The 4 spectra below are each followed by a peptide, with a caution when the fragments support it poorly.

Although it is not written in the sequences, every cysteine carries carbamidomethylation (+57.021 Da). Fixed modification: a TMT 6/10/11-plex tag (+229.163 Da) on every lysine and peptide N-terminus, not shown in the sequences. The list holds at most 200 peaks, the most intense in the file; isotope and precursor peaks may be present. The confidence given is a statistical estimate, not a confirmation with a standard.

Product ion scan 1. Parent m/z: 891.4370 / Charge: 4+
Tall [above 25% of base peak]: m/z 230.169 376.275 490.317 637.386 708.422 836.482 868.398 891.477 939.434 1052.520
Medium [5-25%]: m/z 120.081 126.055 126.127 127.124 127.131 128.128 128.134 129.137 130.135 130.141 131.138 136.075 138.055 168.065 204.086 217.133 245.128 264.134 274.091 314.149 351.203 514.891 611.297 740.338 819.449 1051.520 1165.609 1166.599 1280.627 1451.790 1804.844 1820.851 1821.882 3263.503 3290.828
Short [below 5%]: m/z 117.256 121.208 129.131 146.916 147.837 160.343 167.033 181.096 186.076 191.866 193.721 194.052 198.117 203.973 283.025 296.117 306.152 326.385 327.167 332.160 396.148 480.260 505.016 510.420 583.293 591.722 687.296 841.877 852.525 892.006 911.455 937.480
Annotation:
376.275  y1 +K
490.317  y2 +N
637.386  y3 +F
708.422  y4 +A
836.482  y5 +Q
611.297  b3 +HED
306.152  b3^2
740.338  b4 +E
868.398  b5 +Q
939.434  b6 +A
1052.520  b7 +L
1165.609  b8 +L
1280.627  b9 +D
819.449  y5-NH3
1820.851  b14-H3PO4
217.133  internal PF-CO
245.128  internal PF
314.149  internal SPF-H2O
332.160  internal SPF
120.081  Imm-F
230.169  intact tag
126.127  tag reporter
127.124  tag reporter
127.131  tag reporter
128.128  tag reporter
128.134  tag reporter
129.131  tag reporter
129.137  tag reporter
130.135  tag reporter
130.141  tag reporter
131.138  tag reporter
Leading candidate: HEDEQALLDQNSQT(ph)PPPSPFSVQAFNK - 40%; HEDEQALLDQNSQTPPPS(ph)PFSVQAFNK - 35%; HEDEQALLDQNS(ph)QTPPPSPFSVQAFNK - 15%; HEDEQALLDQNSQTPPPSPFS(ph)VQAFNK - 10%
Positional isomers that this scan does not fully resolve.
Organism: Homo sapiens

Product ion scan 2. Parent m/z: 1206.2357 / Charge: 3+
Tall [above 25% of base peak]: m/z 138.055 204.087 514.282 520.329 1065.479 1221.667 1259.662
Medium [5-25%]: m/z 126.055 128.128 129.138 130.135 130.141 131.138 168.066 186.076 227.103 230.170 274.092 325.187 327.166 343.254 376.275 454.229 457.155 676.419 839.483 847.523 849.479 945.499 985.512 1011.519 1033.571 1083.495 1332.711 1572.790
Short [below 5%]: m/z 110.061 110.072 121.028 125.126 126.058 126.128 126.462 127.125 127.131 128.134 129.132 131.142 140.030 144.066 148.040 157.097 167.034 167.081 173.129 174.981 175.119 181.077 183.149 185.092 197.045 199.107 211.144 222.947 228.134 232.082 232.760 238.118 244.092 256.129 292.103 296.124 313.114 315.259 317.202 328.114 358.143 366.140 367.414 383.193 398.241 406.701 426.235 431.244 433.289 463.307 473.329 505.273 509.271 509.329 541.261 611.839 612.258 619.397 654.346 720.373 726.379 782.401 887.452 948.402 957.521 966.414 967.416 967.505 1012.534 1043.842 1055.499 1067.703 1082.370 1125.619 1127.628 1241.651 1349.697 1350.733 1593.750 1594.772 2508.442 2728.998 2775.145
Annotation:
175.119  y1 +R
849.479  y7
1033.571  y9 +PS
1259.662  y11 +PE
1572.790  y14 +PSE
343.254  b1 +I
945.499  b6
1241.651  y11-H2O
509.329  b3-H3PO4
847.523  b6-H3PO4
1332.711  b10-H3PO4
315.259  a1
238.118  internal GTP-H2O
256.129  internal GTP
328.114  internal PDD
358.143  internal PEM
457.155  internal PDDE
230.170  intact tag
126.128  tag reporter
127.125  tag reporter
127.131  tag reporter
128.128  tag reporter
128.134  tag reporter
129.132  tag reporter
129.138  tag reporter
130.135  tag reporter
130.141  tag reporter
131.138  tag reporter
131.142  tag reporter
Leading candidate: IPS(ph)PLQPEMQGTPDDEPSEPEPSPSTLIYR - 90%
Modified residues: phosphorylation on S3; Monoisotopic mass: 3615.6895 Da; Cleavages seen: 7 of 29; Organism: Homo sapiens; Stretches of unproven order: P2-Q6, P7-E16, P17-E19, P20-E21, P22-S23, P24-Y29

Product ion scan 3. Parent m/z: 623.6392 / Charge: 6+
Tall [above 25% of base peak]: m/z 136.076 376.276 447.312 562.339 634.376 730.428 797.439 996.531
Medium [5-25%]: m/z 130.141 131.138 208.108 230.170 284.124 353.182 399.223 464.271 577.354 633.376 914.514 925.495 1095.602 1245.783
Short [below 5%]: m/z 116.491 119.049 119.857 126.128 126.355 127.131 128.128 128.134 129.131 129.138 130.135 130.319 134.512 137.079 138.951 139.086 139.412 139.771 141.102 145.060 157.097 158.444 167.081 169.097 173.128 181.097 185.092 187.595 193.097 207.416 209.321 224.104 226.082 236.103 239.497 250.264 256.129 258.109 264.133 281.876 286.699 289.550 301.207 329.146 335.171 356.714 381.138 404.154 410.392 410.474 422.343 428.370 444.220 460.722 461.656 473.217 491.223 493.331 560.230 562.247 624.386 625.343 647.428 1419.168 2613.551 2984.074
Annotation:
376.276  y1 +K
447.312  y2 +A
562.339  y3 +D
633.376  y4 +A
730.428  y5 +P
914.514  y7 +PS
301.207  b1 +A
464.271  b2 +Y
577.354  b3 +L
634.376  b4 +G
797.439  b5 +Y
925.495  b6 +Q
996.531  b7 +A
1095.602  b8 +V
356.714  y5-H2O^2
141.102  internal PA-CO
145.060  internal SG
157.097  internal PS-CO
167.081  internal PS-H2O
169.097  internal PA
185.092  internal PS
256.129  internal SPA
258.109  internal ADA
284.124  internal PAD
329.146  internal PSGS
353.182  internal PSPA
136.076  Imm-Y
230.170  intact tag
126.128  tag reporter
127.131  tag reporter
128.128  tag reporter
128.134  tag reporter
129.131  tag reporter
129.138  tag reporter
130.135  tag reporter
130.141  tag reporter
131.138  tag reporter
137.079  Imm-Y iso1
Leading candidate: AYLGYQAVPSGSSGSLSTSSSSSPPGT(ph)PSPADAK - 25%; AYLGYQAVPSGSSGSLSTSSSSS(ph)PPGTPSPADAK - 25%; AYLGYQAVPSGSSGSLSTSSSS(ph)SPPGTPSPADAK - 5%
Positional isomers that this scan does not fully resolve.

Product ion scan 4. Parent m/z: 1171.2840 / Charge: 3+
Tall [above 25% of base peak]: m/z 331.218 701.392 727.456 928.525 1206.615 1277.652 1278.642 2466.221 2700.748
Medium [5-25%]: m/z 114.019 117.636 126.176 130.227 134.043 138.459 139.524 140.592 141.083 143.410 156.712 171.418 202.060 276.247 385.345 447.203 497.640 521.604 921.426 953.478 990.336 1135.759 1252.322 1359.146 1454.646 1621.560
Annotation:
701.392  y7
928.525  y9 +LN
1206.615  y11 +YD
1277.652  y12 +A
331.218  b1 +T
727.456  b5
Leading candidate: TPVVTGTGPNFSLGELQGHLAYDLNPASTGLR - 60%

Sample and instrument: The sample material stems from Homo sapiens. The protease used was trypsin. Mass spectrometer used: Q Exactive. Peaks come from MaxQuant's processed lists, in which most multiply charged fragments are given as 1+.